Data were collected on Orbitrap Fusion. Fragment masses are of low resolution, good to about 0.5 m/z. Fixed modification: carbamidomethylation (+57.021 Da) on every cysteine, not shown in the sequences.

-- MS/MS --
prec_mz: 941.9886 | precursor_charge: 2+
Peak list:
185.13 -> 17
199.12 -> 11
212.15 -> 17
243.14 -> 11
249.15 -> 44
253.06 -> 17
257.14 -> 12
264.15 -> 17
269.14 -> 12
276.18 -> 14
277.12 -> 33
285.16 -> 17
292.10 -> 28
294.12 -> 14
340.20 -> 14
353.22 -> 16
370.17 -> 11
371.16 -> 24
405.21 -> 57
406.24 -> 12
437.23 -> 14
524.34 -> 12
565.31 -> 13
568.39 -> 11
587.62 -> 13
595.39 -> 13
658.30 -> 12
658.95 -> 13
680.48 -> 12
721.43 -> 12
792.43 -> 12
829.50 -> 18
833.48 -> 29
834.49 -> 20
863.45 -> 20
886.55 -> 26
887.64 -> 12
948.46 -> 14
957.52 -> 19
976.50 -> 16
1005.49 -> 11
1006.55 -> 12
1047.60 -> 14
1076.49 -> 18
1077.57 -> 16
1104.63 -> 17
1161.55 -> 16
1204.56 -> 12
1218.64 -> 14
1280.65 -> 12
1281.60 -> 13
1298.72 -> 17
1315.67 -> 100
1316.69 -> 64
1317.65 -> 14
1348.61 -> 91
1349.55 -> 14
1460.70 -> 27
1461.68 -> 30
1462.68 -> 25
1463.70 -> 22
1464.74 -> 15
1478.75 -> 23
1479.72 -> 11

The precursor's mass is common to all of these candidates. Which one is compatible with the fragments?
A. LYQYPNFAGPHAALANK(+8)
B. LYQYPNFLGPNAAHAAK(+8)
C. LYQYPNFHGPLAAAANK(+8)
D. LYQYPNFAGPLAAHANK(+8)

Chosen: A (LYQYPNFAGPHAALANK(+8)).

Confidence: 99%
Labelled peaks: y2 at 269.14 | y3 at 340.20 | y5 at 524.34 | y6 at 595.39 | y8 at 829.50 | y9 at 886.55 | y10 at 957.52 | y11 at 1104.63 | y12 at 1218.64 | y13 at 1315.67 | y13(2+) at 658.30 | y14 at 1478.75 | b2 at 277.12 | b3 at 405.21 | b4 at 568.39 | b12(2+) at 680.48 | y14-17 at 1461.68 | a2 at 249.15 | b3+i at 406.24 | y9+i at 887.64 | y13+i at 1316.69 | y14-17+i at 1462.68 | y14+i at 1479.72